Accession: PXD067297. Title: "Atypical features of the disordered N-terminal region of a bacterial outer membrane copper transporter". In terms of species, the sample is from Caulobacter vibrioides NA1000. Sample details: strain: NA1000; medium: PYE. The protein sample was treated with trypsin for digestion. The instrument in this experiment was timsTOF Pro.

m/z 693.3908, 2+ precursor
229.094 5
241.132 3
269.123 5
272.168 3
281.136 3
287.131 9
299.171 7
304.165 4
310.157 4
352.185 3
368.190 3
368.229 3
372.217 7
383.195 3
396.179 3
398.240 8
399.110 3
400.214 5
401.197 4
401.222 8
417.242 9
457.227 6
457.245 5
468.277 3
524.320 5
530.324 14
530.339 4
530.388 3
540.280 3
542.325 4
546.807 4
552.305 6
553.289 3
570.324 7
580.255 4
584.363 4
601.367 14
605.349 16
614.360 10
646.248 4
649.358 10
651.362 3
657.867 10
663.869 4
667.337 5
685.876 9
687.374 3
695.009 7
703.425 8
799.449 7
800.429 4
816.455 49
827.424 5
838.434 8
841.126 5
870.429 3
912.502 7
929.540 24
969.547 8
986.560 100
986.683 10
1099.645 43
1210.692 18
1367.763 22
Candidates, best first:
  ASQLGLNTAIIER (very strong, 99%)
Mods: none; Formula: C59H104N18O20; Precursor mass error: -0.3 ppm; Share of listed intensity explained: 69%; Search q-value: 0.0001; From protein: Dihydrolipoyl dehydrogenase (CCNA_01805, A0A0H3C955); Position in protein: 23-35; Residues whose order the peaks leave open: N7-T8, E12-R13
Labelled peaks: 986.560 y9, 816.455 y7, 1099.645 y10, 929.540 y8, 1210.692 y11-17, 605.349 y11-18^2+, 530.324 y4, 601.367 y5, 614.360 y11^2+, 649.358 y12-17^2+, 657.867 y12^2+, 287.131 b3, 417.242 y3, 969.547 b10, 398.240 internal LGLN, 838.434 b9-18, 912.502 y8-17, 299.171 internal QLG, 570.324 b6, 552.305 b6-18, 457.245 b5, 400.214 b4, 269.123 b3-18, 667.337 b7-17, 304.165 y2, 542.325 a6, 553.289 b6-17, 383.195 b4-17